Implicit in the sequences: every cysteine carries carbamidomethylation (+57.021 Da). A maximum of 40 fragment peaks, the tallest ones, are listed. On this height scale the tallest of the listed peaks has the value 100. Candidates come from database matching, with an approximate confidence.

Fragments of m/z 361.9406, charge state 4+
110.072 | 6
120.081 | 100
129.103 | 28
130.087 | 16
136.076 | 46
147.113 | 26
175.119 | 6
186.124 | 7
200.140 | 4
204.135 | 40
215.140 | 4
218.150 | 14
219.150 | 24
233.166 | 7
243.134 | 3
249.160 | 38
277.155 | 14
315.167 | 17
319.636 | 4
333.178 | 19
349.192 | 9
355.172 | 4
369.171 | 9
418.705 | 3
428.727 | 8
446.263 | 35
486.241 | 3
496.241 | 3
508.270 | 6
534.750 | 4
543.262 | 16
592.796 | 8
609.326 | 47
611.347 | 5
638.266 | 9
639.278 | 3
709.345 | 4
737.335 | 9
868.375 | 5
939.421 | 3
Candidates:
1. IFVNDDRHVMAK - 99%
Theoretical neutral mass: 1443.7293 Da
Precursor mass error: +2.8 ppm
Explained intensity: 40%
Protein's organism: Homo sapiens
Matched peaks: 110.07 Imm-H, 120.08 Imm-F, 129.10 y1-H2O, 130.09 y1-NH3, 147.11 y1, 200.14 y2-H2O, 218.15 y2, 233.17 a2, 349.19 y3, 428.73 y7(2+), 486.24 y8(2+), 534.75 y9-NH3(2+), 543.26 y9(2+), 592.80 y10(2+)

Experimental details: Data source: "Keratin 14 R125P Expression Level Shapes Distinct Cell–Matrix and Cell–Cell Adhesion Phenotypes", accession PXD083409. Sample: Homo sapiens. Sample conditions: material: integrin adhesion complexes from keratinocytes; time: 72 h culture; extract: DTBP-crosslinked integrin adhesion complex isolation, in-gel trypsin digestion. Proteins were digested with trypsin. Instrument for these spectra: Q Exactive HF.